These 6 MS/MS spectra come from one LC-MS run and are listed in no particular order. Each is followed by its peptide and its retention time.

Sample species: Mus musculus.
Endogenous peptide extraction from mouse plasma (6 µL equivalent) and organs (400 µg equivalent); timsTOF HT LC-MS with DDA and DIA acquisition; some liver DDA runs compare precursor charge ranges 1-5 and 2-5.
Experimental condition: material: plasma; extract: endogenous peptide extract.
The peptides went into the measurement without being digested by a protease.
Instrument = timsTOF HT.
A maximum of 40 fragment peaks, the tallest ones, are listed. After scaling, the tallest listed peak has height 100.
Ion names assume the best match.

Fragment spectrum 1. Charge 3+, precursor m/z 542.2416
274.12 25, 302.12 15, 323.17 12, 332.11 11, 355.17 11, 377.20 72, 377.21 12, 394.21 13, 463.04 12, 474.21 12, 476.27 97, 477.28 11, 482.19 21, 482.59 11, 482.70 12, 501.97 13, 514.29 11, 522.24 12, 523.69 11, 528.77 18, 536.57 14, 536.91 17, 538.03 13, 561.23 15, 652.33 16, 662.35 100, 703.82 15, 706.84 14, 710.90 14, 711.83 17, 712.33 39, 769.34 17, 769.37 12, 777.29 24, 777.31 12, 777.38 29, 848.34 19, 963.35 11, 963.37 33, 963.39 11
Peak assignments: 377.20 = y3 +TEK, 476.27 = y4 +V, 662.35 = y5 +W, 777.38 = y6 +D, 711.83 = y12^2+, 769.34 = y13^2+ +D, 332.11 = b3 +SDE, 777.29 = b7, 848.34 = b8 +A, 963.37 = b9 +D, 482.19 = b9^2+, 323.17 = y5-NH3^2+, 536.57 = precursor-NH3^3+, 536.91 = precursor-NH3^3+ M+1
Peptide call: SDERSSDADWVTEK 0.99
Eluted at 12.0 min

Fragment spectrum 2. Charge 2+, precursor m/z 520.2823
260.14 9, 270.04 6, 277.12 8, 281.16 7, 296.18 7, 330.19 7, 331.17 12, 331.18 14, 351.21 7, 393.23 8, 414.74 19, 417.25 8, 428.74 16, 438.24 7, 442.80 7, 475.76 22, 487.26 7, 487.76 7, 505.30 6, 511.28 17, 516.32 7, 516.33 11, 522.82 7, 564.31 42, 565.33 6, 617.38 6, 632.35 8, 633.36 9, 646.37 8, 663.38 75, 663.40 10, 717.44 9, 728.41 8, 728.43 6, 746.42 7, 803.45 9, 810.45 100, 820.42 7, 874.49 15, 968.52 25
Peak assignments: 564.31 = y4, 663.38 = y5 +V, 810.45 = y6 +F, 968.52 = y8 +GT, 632.35 = b6, 874.49 = b8 +LE, 277.12 = y2-H2O, 475.76 = y8-H2O^2+, 728.41 = b7-NH3, 428.74 = b8-H2O^2+, 511.28 = precursor-H2O^2+, 516.33 = int. FVRL
Peptide call: AGTFVRLEF 0.99
Eluted at 35.8 min

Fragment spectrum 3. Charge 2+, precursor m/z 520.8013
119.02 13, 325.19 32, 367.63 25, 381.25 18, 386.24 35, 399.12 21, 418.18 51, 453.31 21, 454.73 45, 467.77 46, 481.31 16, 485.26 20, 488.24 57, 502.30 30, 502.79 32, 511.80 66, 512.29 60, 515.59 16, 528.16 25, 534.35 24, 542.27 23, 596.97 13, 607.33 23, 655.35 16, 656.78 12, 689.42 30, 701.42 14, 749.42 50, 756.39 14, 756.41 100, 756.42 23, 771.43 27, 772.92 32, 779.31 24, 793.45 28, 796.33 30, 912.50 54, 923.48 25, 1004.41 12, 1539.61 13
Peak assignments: 485.26 = y3 +FRY, 542.27 = y4 +G, 655.35 = y5 +L, 756.41 = y6 +T, 912.50 = y8 +GV, 386.24 = b4, 481.31 = b5-H2O, 511.80 = precursor-H2O^2+, 512.29 = precursor-NH3^2+
Peptide call: KGVTLGFRY 0.99
Eluted at 22.6 min

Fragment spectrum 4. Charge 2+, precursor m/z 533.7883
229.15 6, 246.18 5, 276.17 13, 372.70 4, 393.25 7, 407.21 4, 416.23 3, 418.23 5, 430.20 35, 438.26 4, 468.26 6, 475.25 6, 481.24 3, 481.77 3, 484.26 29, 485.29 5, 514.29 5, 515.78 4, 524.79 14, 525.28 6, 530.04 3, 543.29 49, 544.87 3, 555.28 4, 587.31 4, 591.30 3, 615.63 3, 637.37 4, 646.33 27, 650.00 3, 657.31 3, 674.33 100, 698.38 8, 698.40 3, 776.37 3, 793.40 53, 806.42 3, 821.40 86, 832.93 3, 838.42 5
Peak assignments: 246.18 = y2 +KV, 393.25 = y3 +F, 637.37 = y5 +LM, 430.20 = b4, 543.29 = b5 +L, 674.33 = b6 +M, 821.40 = b7 +F, 475.25 = b8^2+ +K, 229.15 = y2-NH3, 418.23 = y7-H2O^2+, 657.31 = b6-NH3, 646.33 = a6, 793.40 = a7, 524.79 = precursor-H2O^2+, 525.28 = precursor-NH3^2+, 276.17 = int. FK, 407.21 = int. MFK
Peptide call: RGTDLMFKV 0.99
Eluted at 25.6 min

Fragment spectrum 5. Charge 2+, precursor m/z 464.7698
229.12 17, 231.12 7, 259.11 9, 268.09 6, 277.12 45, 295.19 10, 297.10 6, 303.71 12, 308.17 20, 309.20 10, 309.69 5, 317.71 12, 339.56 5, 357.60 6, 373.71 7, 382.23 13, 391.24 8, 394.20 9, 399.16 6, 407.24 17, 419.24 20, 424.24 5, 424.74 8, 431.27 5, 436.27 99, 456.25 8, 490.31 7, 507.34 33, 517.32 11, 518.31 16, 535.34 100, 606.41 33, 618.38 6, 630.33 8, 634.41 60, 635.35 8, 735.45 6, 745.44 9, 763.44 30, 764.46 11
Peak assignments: 394.20 = y3 +VEF, 630.33 = y5 +HV, 436.27 = b4, 535.34 = b5 +V, 634.41 = b6 +V, 317.71 = b6^2+, 763.44 = b7 +E, 382.23 = b7^2+, 277.12 = y2-H2O, 419.24 = b4-NH3, 517.32 = b5-H2O, 518.31 = b5-NH3, 745.44 = b7-H2O, 373.71 = b7-NH3^2+, 507.34 = a5, 606.41 = a6, 735.45 = a7, 456.25 = precursor-NH3^2+, 308.17 = int. GLH, 407.24 = int. GLHV
Peptide call: KGLHVVEF 0.98
Eluted at 21.6 min

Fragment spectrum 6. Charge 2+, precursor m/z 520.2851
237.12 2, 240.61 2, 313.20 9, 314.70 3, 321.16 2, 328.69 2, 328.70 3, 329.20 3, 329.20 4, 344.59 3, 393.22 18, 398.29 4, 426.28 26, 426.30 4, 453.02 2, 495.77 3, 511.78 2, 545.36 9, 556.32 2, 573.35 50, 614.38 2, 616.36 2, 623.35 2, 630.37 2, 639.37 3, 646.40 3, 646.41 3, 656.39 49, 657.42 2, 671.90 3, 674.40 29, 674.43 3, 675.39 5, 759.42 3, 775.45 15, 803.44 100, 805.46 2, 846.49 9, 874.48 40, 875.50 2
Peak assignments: 237.12 = y2 +AF, 313.20 = b3 +RGV, 426.28 = b4 +I, 573.35 = b5 +F, 674.40 = b6 +T, 803.44 = b7 +E, 874.48 = b8 +A, 556.32 = b5-NH3, 656.39 = b6-H2O, 328.70 = b6-H2O^2+, 329.20 = b6-NH3^2+, 393.22 = b7-H2O^2+, 398.29 = a4, 545.36 = a5, 775.45 = a7, 846.49 = a8
Peptide call: RGVIFTEAF 0.99
Eluted at 33.7 min